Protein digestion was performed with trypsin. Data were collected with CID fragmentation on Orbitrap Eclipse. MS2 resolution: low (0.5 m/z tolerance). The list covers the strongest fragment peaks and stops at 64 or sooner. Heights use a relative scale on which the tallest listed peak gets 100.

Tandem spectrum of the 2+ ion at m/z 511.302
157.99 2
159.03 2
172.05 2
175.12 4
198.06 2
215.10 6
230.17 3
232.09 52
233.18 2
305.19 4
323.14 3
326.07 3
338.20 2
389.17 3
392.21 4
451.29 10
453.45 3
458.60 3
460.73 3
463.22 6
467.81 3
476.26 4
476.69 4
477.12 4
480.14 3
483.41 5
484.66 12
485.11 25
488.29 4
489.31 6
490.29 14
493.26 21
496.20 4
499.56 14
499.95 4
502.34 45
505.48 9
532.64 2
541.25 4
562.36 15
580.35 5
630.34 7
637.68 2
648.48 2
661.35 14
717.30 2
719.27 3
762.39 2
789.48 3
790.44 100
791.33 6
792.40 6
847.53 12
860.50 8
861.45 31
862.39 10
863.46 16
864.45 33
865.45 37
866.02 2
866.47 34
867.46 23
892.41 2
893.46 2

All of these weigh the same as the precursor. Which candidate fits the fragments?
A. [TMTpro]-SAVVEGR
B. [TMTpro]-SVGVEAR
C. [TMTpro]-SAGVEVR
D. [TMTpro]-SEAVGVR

[TMTpro]-SAVVEGR (A).

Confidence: confident
Fragment ions: 175.12 is y1; 215.10 is y2-NH3; 232.09 is y2; 392.21 is b1; 463.22 is b2; 502.34 is prec-H2O^2+; 541.25 is y5-H2O; 562.36 is b3; 630.34 is y6; 661.35 is b4; 790.44 is b5; 791.33 is b5 isotope; 847.53 is b6